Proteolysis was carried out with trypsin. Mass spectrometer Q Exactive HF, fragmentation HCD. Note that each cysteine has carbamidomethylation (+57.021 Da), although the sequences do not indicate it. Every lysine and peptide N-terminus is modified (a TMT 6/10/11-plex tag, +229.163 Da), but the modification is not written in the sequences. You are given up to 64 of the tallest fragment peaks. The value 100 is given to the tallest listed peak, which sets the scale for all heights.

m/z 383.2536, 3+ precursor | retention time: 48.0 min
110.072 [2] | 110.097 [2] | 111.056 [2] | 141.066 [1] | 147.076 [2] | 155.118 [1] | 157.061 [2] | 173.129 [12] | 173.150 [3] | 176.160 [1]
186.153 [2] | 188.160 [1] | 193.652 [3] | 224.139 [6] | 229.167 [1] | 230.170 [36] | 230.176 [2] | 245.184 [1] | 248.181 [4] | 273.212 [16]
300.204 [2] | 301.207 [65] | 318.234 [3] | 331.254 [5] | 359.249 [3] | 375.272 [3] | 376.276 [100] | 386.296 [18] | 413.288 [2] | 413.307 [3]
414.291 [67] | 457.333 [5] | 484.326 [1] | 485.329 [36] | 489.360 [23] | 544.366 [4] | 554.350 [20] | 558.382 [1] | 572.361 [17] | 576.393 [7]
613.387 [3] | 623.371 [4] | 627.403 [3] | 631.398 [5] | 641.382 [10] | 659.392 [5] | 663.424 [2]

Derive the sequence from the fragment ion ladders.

The precursor ion at m/z 383.2536 carries charge 3+, so its neutral mass is 1146.739 Da.

Take water plus a proton (19.018) as the start and read the y series from the C-terminus:
y1 376.276: +357.258 = K(+229.16)
y2 489.360: +113.084 = L/I
y3 576.393: +87.033 = S
y4 663.424: +87.031 = S
Subtracting the last y ion from MH+: 484.32 = possibly R + V, after taking off the terminal +229.16

b series, N-terminal residue first, counted from a proton (1.007):
b1 301.207: +300.200 = A with the terminal +229.16
b2 414.291: +113.084 = L/I
b3 485.329: +71.038 = A
b4 572.361: +87.032 = S
b5 659.392: +87.031 = S
What is left from the last b ion to MH+ less water: 470.34 = possibly K(+229.16) + L/I

Match: AIASSLK, calculated mass 1146.738 Da. Note that the steps do not separate L from I.

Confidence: confident
Interpreted peaks:
- whole tag, 230.170
- y2²⁺, 245.184
- a1, 273.212
- b1, 301.207
- y1-NH3, 359.249
- y1, 376.276
- a2, 386.296
- b2, 414.291
- a3, 457.333
- b3, 485.329
- y2, 489.360
- a4, 544.366
- b4-H2O, 554.350
- y3-H2O, 558.382
- b4, 572.361
- y3, 576.393
- a5, 631.398
- b5-H2O, 641.382
- b5, 659.392
- y4, 663.424